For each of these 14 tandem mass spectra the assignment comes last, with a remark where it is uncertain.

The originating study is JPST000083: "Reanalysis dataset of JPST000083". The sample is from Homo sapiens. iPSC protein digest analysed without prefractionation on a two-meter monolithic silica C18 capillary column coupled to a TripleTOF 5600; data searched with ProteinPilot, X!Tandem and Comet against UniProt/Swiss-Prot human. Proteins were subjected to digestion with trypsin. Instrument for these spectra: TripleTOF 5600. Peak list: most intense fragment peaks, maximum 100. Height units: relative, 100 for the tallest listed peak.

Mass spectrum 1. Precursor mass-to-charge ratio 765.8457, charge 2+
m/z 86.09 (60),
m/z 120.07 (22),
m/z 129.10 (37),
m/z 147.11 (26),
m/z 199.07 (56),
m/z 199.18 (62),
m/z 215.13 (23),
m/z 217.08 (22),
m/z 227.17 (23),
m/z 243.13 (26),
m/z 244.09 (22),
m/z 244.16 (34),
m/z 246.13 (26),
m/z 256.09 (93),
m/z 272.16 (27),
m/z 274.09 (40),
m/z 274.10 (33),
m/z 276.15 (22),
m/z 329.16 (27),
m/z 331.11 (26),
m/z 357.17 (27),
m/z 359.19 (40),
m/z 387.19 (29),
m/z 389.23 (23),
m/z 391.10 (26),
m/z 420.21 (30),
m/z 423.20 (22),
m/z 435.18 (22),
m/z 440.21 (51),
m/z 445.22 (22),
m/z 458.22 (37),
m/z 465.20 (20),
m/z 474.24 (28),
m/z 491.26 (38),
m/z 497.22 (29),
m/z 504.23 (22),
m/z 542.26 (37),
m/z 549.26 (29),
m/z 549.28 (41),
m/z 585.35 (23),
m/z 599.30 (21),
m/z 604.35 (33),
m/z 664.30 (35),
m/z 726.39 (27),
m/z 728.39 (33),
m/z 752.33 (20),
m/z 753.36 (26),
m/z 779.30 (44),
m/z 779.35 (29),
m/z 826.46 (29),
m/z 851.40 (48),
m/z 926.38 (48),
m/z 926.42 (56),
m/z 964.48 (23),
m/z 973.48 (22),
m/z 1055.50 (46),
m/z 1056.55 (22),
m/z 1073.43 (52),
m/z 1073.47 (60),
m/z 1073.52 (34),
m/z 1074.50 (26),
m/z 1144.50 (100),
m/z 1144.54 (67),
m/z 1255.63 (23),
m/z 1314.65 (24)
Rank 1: DTGLAFFDDC(+57.02)IEK (confidence 99%)
PTMs: carbamidomethylation on C10
Peak labels: 1144.50 y9, 256.09 b3-H2O, 1073.47 y8, 440.21 b5-H2O, 926.38 y7, 458.22 b5, 664.30 y5, 274.10 b3, 549.26 y4, 387.19 b4, 272.16 int. TGL, 217.08 b2

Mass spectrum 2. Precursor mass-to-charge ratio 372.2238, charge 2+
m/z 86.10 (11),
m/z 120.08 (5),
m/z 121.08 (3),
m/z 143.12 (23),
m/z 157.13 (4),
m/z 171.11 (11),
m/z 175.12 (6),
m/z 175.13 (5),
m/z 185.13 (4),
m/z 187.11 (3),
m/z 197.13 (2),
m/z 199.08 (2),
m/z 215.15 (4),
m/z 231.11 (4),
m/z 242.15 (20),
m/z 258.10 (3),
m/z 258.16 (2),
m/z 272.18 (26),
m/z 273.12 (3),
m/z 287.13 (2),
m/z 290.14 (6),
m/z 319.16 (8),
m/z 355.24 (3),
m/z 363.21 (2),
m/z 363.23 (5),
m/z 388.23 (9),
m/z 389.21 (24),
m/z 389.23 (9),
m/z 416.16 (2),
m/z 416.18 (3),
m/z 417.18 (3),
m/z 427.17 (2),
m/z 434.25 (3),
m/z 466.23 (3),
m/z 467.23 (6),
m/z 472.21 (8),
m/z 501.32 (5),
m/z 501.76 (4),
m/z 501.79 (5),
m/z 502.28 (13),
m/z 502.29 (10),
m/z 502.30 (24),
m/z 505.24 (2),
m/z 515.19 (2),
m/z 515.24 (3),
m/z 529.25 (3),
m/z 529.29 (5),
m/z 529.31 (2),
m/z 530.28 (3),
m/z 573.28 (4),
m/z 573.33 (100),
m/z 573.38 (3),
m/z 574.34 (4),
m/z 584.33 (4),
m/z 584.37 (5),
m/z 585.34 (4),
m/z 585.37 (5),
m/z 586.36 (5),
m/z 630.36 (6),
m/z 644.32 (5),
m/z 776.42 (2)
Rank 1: GLALVDR (confidence 90%)
PTMs: none
Peak labels: 573.33 y5, 389.21 y3, 502.30 y4, 143.12 a2, 242.15 b3, 171.11 b2, 86.10 immonium L/I, 290.14 y2, 157.13 int. LA-CO, 185.13 int. LA, 273.12 y2-NH3, 355.24 b4

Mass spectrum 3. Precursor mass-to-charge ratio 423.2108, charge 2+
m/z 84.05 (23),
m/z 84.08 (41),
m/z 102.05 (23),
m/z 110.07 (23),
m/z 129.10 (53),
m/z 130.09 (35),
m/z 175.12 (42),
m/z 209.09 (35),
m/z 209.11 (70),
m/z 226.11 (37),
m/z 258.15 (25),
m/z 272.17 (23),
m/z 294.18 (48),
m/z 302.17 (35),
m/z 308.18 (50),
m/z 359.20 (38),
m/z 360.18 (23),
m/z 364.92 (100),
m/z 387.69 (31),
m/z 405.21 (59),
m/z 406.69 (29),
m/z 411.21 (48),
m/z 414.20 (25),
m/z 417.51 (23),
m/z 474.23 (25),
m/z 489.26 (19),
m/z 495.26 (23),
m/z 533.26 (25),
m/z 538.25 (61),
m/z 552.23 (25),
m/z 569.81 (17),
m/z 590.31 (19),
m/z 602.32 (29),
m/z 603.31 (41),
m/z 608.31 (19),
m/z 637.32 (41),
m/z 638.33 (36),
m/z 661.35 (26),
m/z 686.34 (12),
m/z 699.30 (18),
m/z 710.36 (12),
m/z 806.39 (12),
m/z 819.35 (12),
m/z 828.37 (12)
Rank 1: AHVDEFK (confidence 99%)
PTMs: none
Peak labels: 209.11 b2, 538.25 y4, 405.21 y3-H2O, 129.10 y1-H2O, 308.18 b3, 294.18 y2, 84.08 immonium K-NH3, 637.32 y5, 387.69 y6^2, 414.20 parent-H2O^2, 552.23 b5, 102.05 immonium E, 699.30 b6

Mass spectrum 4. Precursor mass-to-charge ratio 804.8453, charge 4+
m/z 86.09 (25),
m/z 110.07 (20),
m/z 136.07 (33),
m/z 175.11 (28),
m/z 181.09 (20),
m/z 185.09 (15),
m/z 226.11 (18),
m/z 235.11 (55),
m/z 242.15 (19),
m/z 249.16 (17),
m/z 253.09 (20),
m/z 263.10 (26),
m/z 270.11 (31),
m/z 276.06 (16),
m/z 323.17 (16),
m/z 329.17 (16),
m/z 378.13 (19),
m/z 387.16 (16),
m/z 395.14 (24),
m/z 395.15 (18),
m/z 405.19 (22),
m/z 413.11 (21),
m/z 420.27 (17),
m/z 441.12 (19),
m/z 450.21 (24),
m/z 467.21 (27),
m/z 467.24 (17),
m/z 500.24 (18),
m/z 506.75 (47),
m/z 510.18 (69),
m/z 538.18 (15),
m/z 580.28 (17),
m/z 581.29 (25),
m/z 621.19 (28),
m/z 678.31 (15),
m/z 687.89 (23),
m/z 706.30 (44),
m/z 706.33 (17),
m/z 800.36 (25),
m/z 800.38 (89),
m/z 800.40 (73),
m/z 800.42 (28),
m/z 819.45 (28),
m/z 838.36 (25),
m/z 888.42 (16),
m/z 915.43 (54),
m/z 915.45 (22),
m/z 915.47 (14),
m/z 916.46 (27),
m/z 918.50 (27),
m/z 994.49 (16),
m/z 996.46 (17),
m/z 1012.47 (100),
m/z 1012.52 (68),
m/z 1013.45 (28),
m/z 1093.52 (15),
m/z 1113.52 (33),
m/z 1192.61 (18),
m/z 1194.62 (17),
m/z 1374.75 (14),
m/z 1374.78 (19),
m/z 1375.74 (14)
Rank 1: DFDC(+57.02)C(+57.02)C(+57.02)LSLQPC(+57.02)HDPVVTPDGYLYER (confidence 60%); or something unlisted (confidence 40%)
Peak labels: 1012.47 y8, 800.38 y6, 235.11 a2, 915.43 y7, 506.75 y8^2, 136.07 immonium Y, 1113.52 y9, 270.11 int. PDG, 263.10 b2, 86.09 immonium L/I, 450.21 y3-NH3, 110.07 immonium H, 378.13 b3

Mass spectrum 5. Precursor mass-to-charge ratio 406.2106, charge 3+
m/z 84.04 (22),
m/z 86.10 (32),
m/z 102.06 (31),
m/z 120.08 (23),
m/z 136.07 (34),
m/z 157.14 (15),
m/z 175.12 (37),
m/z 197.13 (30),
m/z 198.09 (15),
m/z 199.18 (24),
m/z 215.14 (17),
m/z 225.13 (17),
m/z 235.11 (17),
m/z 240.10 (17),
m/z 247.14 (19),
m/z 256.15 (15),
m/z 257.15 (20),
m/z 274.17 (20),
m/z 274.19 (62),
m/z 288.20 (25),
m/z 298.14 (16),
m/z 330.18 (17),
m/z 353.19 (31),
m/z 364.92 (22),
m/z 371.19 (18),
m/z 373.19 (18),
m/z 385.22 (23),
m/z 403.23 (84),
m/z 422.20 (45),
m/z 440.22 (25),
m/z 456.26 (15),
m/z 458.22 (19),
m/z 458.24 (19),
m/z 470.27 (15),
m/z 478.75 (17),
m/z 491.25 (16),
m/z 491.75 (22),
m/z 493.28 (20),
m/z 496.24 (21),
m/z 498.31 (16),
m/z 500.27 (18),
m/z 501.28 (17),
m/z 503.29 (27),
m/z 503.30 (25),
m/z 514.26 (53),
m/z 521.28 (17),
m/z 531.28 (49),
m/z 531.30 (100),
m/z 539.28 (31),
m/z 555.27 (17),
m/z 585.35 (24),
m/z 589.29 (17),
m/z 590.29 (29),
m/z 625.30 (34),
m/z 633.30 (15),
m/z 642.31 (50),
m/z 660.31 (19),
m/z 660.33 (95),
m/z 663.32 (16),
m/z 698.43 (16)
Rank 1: ELQSVEQEVR (confidence 99%)
PTMs: none
Peak labels: 531.30 y4, 660.33 y5, 403.23 y3, 274.19 y2, 514.26 y4-NH3, 642.31 y5-H2O, 175.12 y1, 86.10 immonium L/I, 539.28 b5-H2O, 102.06 a1, 353.19 b3-H2O, 440.22 b4-H2O, 385.22 y3-H2O, 84.04 immonium E-H2O, 458.22 b4, 371.19 b3, 478.75 y8-H2O^2, 215.14 a2

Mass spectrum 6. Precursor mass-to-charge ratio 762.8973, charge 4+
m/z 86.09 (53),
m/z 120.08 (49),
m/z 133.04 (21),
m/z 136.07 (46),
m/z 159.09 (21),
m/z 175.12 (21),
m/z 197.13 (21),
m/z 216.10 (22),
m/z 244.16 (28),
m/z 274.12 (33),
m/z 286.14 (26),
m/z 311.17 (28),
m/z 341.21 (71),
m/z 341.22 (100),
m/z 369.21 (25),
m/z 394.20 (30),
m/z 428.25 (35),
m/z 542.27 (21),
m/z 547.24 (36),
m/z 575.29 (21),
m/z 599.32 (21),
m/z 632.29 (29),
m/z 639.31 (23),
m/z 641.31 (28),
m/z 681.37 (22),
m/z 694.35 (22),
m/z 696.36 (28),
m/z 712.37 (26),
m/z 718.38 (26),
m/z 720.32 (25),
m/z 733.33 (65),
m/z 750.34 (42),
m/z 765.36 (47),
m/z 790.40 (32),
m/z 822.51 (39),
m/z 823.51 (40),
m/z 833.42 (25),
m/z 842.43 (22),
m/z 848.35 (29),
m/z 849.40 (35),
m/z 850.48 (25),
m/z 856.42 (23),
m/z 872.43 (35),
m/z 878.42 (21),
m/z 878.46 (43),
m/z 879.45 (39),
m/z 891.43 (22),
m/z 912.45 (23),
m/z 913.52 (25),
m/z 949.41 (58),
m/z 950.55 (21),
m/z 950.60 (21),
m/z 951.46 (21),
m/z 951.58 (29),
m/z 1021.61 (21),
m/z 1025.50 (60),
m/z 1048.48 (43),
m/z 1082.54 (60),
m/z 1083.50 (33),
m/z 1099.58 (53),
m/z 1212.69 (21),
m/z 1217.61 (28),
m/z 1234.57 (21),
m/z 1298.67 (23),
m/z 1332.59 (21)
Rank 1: RPSYSSSLFGYSPAAATAAAAAGAPALLSPPK (confidence 90%)
PTMs: none
Peak labels: 341.22 y3, 1025.50 b9, 1082.54 b10, 765.36 b7, 136.07 immonium Y, 823.51 y8 iso1, 822.51 y8, 428.25 y4, 872.43 b17^2, 244.16 y2, 311.17 int. PAAA, 850.48 y20-NH3^2, 950.55 y10, 1021.61 y11

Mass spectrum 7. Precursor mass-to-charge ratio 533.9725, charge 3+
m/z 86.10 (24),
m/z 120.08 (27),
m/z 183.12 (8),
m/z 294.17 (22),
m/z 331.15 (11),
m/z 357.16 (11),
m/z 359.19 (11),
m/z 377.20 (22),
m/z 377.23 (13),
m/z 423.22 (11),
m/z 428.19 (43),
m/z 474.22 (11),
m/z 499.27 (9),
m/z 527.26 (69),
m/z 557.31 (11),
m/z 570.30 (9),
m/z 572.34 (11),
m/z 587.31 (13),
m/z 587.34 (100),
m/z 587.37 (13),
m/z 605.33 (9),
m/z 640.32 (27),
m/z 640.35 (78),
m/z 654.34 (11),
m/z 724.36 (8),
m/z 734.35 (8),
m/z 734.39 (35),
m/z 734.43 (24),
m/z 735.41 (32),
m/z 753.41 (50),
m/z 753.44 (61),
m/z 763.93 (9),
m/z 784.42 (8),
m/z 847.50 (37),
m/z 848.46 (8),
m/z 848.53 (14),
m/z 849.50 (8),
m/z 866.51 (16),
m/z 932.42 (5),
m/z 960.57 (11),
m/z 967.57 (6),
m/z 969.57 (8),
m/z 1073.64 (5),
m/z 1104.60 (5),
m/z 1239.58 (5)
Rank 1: PVC(+57.02)AVLLLFPITEK (confidence 90%)
PTMs: carbamidomethylation on C3
Peak labels: 587.34 y5, 640.35 b6, 527.26 b5, 753.44 b7, 428.19 b4, 847.50 y7, 735.41 b7-H2O, 120.08 immonium F, 86.10 immonium L/I, 377.20 y3, 294.17 y5^2, 866.51 b8, 357.16 b3, 359.19 y3-H2O, 960.57 y8, 570.30 y5-NH3, 1073.64 y9

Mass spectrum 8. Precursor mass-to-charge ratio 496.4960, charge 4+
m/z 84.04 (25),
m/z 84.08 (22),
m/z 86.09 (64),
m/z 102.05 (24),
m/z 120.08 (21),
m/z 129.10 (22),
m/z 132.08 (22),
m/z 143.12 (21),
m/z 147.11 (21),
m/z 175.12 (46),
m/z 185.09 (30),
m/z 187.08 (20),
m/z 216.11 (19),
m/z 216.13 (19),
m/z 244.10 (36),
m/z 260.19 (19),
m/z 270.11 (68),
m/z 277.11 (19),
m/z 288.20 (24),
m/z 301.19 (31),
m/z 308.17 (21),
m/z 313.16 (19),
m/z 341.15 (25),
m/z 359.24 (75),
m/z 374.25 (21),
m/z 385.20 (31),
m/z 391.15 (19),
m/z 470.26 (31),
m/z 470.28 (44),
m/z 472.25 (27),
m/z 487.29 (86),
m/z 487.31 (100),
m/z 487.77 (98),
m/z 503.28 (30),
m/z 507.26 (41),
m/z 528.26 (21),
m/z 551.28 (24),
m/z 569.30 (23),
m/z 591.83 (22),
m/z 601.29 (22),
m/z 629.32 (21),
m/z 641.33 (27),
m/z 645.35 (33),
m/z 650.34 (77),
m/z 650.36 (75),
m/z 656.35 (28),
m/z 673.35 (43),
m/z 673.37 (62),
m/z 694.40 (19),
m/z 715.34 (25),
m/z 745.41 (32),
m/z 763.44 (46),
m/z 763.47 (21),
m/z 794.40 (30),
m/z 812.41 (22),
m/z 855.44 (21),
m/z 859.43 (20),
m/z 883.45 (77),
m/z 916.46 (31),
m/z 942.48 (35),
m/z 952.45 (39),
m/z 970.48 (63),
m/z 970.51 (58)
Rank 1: GWLRDPSASPGDAGEQAIR (confidence 99%)
PTMs: none
Peak labels: 487.29 y4, 883.45 b8, 359.24 y3, 270.11 int. PGD, 86.09 immonium L/I, 970.48 b9, 673.37 y6, 175.12 y1, 470.28 y4-NH3, 507.26 y10^2, 952.45 b9-H2O, 244.10 b2, 942.48 a9, 916.46 y9, 794.40 b7-H2O, 341.15 int. PGDA, 288.20 y2, 812.41 b7, 859.43 y8

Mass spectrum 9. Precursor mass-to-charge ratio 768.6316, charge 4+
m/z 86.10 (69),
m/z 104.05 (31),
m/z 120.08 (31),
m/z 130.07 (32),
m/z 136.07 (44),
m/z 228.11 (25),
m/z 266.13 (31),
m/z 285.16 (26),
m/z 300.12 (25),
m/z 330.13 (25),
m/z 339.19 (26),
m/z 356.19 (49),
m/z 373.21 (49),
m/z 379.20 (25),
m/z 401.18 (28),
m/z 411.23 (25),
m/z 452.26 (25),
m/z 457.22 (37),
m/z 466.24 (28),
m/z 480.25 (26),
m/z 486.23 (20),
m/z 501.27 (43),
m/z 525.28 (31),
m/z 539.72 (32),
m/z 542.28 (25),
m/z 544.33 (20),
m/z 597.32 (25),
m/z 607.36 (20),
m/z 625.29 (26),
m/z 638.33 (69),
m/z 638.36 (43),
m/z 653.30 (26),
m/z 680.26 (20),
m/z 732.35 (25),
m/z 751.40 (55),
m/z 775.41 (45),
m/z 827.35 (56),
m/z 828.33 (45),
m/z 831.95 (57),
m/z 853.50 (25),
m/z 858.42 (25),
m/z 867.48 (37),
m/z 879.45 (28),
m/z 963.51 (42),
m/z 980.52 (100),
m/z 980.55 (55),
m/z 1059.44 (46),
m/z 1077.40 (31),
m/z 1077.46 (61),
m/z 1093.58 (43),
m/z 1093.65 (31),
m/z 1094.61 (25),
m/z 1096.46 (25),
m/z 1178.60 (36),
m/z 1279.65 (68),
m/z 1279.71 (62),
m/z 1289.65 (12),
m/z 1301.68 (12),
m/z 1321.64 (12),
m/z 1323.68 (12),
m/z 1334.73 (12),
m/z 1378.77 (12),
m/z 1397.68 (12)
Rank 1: (-17.03)-QPSTQSDTYSM(+15.99)LALGNVWLQTLHQPTR (confidence 90%)
PTMs: cyclisation to pyroglutamate on the N-terminus and oxidation on M11
Peak labels: 980.52 y8, 638.33 y5, 86.10 immonium L/I, 1279.71 y10, 831.95 y14^2, 356.19 y3-NH3, 373.21 y3, 775.41 y13^2, 828.33 b8, 136.07 immonium Y, 501.27 y4, 1093.58 y9, 963.51 y8-NH3, 867.48 y15^2, 480.25 int. QTLH, 285.16 int. LGN, 1378.77 y11

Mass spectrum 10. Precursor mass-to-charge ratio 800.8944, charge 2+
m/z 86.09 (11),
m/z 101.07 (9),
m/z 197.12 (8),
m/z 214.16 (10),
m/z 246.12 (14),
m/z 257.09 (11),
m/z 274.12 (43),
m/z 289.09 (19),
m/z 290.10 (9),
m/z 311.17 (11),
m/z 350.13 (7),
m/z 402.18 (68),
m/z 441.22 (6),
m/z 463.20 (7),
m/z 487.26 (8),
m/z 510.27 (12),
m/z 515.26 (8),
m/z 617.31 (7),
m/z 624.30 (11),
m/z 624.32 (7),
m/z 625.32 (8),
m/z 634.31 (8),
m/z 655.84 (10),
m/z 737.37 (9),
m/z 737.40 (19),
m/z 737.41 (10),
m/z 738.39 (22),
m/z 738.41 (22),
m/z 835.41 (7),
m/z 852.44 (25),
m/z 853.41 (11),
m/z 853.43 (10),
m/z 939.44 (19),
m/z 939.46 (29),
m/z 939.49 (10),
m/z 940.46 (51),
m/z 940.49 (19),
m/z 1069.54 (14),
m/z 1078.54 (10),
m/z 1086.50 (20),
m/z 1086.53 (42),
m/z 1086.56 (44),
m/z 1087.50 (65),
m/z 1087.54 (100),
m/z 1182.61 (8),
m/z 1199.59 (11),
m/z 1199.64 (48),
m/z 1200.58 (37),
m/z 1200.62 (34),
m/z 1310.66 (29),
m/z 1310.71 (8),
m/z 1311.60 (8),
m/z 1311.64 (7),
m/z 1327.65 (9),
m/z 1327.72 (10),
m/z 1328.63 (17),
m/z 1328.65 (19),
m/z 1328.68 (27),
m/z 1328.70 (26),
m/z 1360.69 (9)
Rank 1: LC(+57.02)QIFSDLNATYR (confidence 99%)
PTMs: carbamidomethylation on C2
Peak labels: 402.18 b3, 1086.53 y9, 939.46 y8, 1310.66 y11-NH3, 852.44 y7, 737.40 y6, 510.27 y4, 1199.59 y10, 1327.65 y11, 515.26 b4, 835.41 y7-NH3, 624.32 y5

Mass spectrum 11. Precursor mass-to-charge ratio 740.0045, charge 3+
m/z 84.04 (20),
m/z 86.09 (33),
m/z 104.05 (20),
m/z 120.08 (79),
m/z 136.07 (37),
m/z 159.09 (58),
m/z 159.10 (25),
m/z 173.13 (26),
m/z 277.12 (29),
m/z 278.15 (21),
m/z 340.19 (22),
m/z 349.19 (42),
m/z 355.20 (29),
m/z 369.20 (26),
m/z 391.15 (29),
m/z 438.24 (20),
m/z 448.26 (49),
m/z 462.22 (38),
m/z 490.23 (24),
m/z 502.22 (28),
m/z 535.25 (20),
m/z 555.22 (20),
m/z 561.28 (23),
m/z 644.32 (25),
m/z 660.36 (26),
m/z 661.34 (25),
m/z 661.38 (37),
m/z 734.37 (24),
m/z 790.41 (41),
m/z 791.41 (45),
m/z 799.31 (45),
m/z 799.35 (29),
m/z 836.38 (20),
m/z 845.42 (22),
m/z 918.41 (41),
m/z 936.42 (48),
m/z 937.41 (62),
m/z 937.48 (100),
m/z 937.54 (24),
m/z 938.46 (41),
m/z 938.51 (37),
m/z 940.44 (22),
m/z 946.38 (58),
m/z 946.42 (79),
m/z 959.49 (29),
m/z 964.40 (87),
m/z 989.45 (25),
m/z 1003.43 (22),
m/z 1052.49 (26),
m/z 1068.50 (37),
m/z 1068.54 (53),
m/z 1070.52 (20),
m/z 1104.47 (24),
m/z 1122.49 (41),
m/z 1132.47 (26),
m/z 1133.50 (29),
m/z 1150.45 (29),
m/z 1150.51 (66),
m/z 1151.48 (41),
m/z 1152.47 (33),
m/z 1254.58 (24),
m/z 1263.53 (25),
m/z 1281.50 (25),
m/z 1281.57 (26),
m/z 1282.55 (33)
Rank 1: EGDDRPFFWMFENVVAMK (confidence 90%)
PTMs: none
Peak labels: 937.48 y8, 964.40 b8, 946.42 b8-H2O, 120.08 immonium F, 1150.51 b9, 159.09 immonium W, 1068.54 y9, 448.26 y4, 936.42 a8, 349.19 y3, 790.41 y7, 1122.49 a9, 661.38 y6, 799.35 b7-H2O, 1132.47 b9-H2O, 1263.53 b10-H2O, 490.23 int. FENV, 1254.58 y10, 278.15 y2, 104.05 immonium M, 555.22 b5-H2O

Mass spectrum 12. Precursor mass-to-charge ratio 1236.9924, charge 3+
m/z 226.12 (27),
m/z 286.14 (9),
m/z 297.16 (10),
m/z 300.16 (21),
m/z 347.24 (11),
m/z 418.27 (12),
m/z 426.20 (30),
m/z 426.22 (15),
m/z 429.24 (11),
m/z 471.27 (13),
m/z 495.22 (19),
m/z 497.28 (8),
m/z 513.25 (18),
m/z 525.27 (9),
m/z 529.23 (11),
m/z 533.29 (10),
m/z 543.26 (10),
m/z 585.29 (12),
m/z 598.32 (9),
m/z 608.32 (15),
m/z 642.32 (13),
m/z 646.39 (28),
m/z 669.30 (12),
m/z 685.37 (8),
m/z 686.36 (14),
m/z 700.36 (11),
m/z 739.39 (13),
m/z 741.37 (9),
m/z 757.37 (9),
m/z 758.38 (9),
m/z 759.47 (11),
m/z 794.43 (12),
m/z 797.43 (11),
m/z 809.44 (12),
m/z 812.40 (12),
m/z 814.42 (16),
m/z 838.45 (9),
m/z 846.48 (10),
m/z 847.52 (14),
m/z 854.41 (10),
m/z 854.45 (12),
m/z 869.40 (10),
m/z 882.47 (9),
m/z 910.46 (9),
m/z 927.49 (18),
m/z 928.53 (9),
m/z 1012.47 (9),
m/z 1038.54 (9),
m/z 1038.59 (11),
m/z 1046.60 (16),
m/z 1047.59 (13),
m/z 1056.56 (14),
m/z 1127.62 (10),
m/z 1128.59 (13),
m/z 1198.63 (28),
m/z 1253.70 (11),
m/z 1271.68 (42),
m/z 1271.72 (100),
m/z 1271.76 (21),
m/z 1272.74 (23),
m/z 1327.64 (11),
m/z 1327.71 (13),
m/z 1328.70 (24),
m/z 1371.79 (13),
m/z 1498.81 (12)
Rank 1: KLGGDNTQLEAAEWLGLLGDEQVPQAESILDALSK (confidence 90%)
PTMs: none
Peak labels: 1271.68 y12, 426.20 int. PQAE, 646.39 y6, 1198.63 b12, 927.49 b9, 814.42 b8, 418.27 y4, 585.29 b6, 1498.81 y14, 1253.70 y12-H2O, 759.47 y7, 429.24 int. SILD, 1327.64 b13, 846.48 y8, 297.16 int. PQA, 533.29 y5, 757.37 b14^2, 910.46 b9-NH3, 1038.54 b10-H2O

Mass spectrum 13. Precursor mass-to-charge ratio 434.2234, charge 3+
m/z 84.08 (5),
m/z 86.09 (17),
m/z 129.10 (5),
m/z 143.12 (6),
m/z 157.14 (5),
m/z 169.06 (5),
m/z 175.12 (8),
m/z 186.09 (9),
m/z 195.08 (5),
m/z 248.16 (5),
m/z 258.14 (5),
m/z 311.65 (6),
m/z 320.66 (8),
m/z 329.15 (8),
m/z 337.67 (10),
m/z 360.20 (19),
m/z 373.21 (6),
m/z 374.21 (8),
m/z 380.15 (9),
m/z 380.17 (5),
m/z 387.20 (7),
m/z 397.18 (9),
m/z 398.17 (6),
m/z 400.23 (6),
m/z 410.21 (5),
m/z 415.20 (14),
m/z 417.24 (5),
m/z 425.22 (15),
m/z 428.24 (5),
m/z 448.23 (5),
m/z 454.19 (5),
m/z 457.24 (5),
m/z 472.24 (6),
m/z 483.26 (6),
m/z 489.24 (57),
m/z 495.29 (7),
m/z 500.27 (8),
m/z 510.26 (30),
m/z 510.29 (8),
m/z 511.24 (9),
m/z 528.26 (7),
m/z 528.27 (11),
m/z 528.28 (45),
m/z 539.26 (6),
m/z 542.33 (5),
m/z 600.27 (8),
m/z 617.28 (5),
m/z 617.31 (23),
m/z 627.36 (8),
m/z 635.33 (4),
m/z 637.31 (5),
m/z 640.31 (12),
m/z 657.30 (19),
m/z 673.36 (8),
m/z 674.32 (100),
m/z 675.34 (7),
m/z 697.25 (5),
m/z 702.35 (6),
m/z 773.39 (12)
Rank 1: QAASGLVGQENAR (confidence 99%)
PTMs: none
Peak labels: 674.32 y6, 489.24 y4, 528.28 b6, 510.26 b6-H2O, 617.31 y5, 360.20 y3, 657.30 y6-NH3, 86.09 immonium L/I, 415.20 b5, 773.39 y7, 337.67 y6^2, 397.18 b5-H2O, 511.24 b6-NH3, 600.27 y5-NH3, 175.12 y1, 329.15 y6-NH3^2, 387.20 y7^2, 398.17 b5-NH3, 258.14 int. SGL

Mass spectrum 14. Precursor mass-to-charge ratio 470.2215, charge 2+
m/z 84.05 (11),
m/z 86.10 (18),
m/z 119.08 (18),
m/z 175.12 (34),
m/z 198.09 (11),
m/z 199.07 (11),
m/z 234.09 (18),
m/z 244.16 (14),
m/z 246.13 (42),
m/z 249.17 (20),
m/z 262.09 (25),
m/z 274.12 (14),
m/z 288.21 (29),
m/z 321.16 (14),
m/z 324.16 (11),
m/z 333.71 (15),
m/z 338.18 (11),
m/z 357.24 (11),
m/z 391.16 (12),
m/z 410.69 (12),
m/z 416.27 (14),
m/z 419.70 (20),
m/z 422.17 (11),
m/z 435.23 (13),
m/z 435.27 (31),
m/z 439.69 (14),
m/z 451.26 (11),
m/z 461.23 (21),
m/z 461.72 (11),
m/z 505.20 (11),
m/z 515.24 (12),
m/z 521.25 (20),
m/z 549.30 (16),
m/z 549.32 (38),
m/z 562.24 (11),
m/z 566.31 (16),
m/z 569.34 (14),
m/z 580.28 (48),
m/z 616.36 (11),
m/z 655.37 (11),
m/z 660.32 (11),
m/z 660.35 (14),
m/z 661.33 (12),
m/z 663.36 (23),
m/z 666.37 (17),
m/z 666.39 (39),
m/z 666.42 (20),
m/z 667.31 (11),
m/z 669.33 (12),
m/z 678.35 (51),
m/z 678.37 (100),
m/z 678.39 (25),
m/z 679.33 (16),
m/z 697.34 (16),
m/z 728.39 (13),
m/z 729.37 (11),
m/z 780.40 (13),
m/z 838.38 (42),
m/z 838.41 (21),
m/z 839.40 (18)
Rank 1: TC(+57.02)ENFIR (confidence 98%)
PTMs: carbamidomethylation on C2
Peak labels: 678.35 y5, 838.38 y6, 549.32 y4, 175.12 y1, 435.27 y3, 262.09 b2, 419.70 y6^2, 86.10 immonium L/I, 234.09 a2, 660.35 y5-H2O, 410.69 y6-H2O^2, 391.16 int. ENF, 661.33 y5-NH3, 84.05 immonium E-H2O, 461.72 parent-NH3^2